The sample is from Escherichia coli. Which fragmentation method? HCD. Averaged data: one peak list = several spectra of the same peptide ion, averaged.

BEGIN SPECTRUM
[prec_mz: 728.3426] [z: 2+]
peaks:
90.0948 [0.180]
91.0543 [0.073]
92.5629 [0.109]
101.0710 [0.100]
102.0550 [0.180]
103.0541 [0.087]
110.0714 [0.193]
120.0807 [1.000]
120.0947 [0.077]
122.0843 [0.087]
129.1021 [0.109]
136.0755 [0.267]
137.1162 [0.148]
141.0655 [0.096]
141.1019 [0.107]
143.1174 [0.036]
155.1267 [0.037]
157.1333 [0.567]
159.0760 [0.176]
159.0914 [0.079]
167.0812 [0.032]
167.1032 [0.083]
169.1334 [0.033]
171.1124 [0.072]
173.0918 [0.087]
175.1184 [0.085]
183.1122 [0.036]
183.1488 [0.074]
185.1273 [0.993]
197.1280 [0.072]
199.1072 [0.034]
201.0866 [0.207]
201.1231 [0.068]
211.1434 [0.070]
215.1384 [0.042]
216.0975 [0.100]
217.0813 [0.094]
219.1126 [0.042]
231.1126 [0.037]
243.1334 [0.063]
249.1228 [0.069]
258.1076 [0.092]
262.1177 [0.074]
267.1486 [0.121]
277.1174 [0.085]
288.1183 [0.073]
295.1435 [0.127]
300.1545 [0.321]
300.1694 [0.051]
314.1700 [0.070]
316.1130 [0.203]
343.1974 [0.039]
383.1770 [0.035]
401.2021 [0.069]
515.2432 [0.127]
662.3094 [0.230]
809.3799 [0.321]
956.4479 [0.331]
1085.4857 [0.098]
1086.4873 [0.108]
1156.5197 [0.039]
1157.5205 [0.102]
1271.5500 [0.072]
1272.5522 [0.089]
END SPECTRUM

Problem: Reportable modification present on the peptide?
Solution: Yes. Present: a heavy SILAC label on R12.

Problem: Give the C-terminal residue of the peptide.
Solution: Residue: arginine (R).

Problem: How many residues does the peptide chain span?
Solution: Peptide length = 12 residues.

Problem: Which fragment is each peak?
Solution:
401.2021 y3 +TDR[+10.0083]
515.2432 y4 +N
662.3094 y5 +F
809.3799 y6 +F
956.4479 y7 +F
1085.4857 y8 +E
185.1273 b2 +LA
300.1545 b3 +D
1156.5197 b10
1271.5500 b11 +D
157.1333 a2
173.0918 internal AE-CO
201.0866 internal AE
216.0975 internal NT
217.0813 internal TD
249.1228 internal EF-CO
258.1076 internal ADA
262.1177 internal FN
267.1486 internal FF-CO
277.1174 internal EF
295.1435 internal FF
316.1130 internal DAE
102.0550 immonium E
120.0807 immonium F
1086.4873 y8 M+1
1272.5522 b11 M+1

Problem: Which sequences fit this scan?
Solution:
  LADAEFFFNTDR[+10.0083] [0.99]

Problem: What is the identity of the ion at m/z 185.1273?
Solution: The signal at m/z 185.1273 corresponds to b2, namely the first 2 residues (LA), charge 1+.